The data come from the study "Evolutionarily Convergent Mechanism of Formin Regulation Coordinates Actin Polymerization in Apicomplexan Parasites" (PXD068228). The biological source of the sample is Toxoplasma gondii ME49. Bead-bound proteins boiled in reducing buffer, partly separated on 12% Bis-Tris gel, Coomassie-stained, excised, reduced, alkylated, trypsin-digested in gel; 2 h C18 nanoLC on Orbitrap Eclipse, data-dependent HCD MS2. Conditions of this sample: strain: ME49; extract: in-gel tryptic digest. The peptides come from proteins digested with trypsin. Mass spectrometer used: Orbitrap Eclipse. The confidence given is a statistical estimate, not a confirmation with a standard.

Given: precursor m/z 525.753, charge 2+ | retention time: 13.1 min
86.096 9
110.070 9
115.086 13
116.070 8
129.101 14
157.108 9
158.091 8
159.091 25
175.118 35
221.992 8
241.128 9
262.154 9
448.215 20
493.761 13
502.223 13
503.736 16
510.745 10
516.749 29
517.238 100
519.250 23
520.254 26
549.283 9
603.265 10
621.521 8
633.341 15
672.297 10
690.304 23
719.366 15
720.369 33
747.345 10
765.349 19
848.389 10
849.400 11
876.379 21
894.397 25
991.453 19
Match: RESETSWR
How sure: 99%
Mods: none | Elemental formula: C43H67N15O16 | Calculated monoisotopic mass: 1049.4890 Da | Protein: N-acyl-phosphatidylethanolamine-hydrolyzing phospholipase D family protein (TGME49_320490, A0A125YX08) | Protein positions: 809-816 | Taxon: Toxoplasma gondii
Fragment ions:
| m/z | ion |
|---|---|
| 157.108 | y1-H2O |
| 158.091 | y1-NH3 |
| 159.091 | W immonium |
| 175.118 | y1 |
| 502.223 | b4 |
| 516.749 | parent-H2O^2 |
| 517.238 | parent-NH3^2 |
| 549.283 | y4 |
| 603.265 | b5 |
| 672.297 | b6-H2O |
| 690.304 | b6 |
| 747.345 | y6-H2O |
| 765.349 | y6 |
| 848.389 | a7 |
| 876.379 | b7 |
| 894.397 | y7 |